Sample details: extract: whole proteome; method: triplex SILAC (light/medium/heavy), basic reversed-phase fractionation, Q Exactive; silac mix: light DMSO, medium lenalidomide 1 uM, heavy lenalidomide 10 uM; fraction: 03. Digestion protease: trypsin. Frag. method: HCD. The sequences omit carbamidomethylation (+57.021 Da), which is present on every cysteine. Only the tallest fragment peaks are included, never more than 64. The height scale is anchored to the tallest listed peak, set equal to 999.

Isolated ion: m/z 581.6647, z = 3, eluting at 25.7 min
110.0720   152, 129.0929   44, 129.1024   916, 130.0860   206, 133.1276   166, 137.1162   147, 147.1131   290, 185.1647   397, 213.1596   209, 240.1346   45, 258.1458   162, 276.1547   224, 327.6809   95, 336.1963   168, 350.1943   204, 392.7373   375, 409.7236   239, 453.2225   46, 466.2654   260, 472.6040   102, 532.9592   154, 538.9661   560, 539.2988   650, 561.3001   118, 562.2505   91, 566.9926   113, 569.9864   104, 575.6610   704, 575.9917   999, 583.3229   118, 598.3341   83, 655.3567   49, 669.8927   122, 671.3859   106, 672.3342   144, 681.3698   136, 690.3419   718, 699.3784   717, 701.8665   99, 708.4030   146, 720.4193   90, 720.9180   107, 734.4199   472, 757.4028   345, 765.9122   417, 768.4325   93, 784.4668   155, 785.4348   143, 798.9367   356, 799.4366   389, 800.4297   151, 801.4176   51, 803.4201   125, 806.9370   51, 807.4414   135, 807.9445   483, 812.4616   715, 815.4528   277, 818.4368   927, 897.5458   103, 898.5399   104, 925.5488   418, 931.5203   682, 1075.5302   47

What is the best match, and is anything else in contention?
LVDRNTLLKEREEK
Confidence: high, 99%

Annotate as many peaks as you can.
147.1131 [y1]; 276.1547 [y2]; 561.3001 [y4]; 690.3419 [y5]; 818.4368 [y6]; 409.7236 [y6^2]; 931.5203 [y7]; 466.2654 [y7^2]; 708.4030 [y11^2]; 472.6040 [y11^3]; 765.9122 [y12^2]; 815.4528 [y13^2]; 213.1596 [b2]; 598.3341 [b5]; 699.3784 [b6]; 350.1943 [b6^2]; 812.4616 [b7]; 925.5488 [b8]; 669.8927 [b11^2]; 734.4199 [b12^2]; 798.9367 [b13^2]; 129.1024 [y1-H2O]; 130.0860 [y1-NH3]; 258.1458 [y2-H2O]; 672.3342 [y5-H2O]; 800.4297 [y6-H2O]; 801.4176 [y6-NH3]; 757.4028 [y12-NH3^2]; 806.9370 [y13-NH3^2]; 681.3698 [b6-H2O]; 185.1647 [a2]; 671.3859 [a6]; 784.4668 [a7]; 575.6610 [prec-H2O^3]; 575.9917 [prec-NH3^3]; 799.4366 [b13^2 13C]